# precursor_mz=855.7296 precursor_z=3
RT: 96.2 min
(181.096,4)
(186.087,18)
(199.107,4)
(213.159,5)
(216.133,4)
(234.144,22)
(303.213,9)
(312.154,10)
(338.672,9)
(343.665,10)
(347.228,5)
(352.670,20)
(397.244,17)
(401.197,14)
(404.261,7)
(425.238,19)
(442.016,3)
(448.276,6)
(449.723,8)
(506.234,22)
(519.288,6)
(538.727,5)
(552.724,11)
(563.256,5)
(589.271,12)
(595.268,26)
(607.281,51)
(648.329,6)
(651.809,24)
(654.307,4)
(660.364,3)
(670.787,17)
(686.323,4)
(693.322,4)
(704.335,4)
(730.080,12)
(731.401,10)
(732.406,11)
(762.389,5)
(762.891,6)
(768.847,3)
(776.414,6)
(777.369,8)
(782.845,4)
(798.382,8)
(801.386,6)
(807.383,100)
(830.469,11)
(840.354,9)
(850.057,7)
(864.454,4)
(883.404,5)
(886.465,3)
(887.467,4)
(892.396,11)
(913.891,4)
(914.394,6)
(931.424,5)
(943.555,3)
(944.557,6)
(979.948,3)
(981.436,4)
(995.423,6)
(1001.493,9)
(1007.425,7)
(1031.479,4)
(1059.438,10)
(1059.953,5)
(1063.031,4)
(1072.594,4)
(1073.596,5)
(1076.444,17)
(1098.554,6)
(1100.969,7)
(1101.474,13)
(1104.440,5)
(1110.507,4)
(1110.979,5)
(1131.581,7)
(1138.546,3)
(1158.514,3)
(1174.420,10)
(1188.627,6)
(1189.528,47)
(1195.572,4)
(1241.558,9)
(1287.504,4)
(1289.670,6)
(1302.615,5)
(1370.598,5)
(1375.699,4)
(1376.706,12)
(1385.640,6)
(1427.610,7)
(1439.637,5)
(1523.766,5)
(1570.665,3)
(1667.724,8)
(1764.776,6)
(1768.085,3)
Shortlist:
- RSFDTPPPPMDEGHDFYQTISK | 99%
Elemental formula: C114H165N29O37S | Matched intensity: 34% | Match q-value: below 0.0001 | Taxon: Sparus aurata | Stretches of unproven order: R1-D4, P9-M10, S21-K22
Fragment matches: [(234.14, "y2"), (347.23, "y3"), (448.28, "y4"), (886.47, "y7"), (1001.49, "y8"), (1138.55, "y9"), (1195.57, "y10"), (1439.64, "y12"), (1667.72, "y14"), (1764.78, "y15"), (931.42, "y16++"), (979.95, "y17++"), (506.23, "b4"), (607.28, "b5"), (704.34, "b6"), (352.67, "b6++"), (801.39, "b7"), (401.20, "b7++"), (449.72, "b8++"), (1241.56, "b11"), (1370.60, "b12"), (1427.61, "b13"), (782.85, "b14++"), (840.35, "b15++"), (913.89, "b16++"), (995.42, "b17++"), (216.13, "y2-H2O"), (589.27, "b5-H2O"), (686.32, "b6-H2O"), (343.67, "b6-H2O++"), (1100.97, "b19-H2O++"), (850.06, "prec-NH3+++"), (887.47, "y7 iso1"), (914.39, "b16++ iso1"), (1101.47, "b19-H2O++ iso1")]
Probably co-isolated: GQFSTDELVAEVEKR/2 at m/z 854.43, with b2 186.09, y2 303.21, y5 660.36, y6 731.40, y7 830.47, y8 943.56, y9 1072.59, y12 1375.70

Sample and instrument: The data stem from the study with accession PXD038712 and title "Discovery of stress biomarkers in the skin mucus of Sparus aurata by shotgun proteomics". The origin of the sample is Sparus aurata. Sample details: material: skin mucus; treatment: hypoxia. Proteolysis: trypsin. For these measurements the instrument was Q Exactive.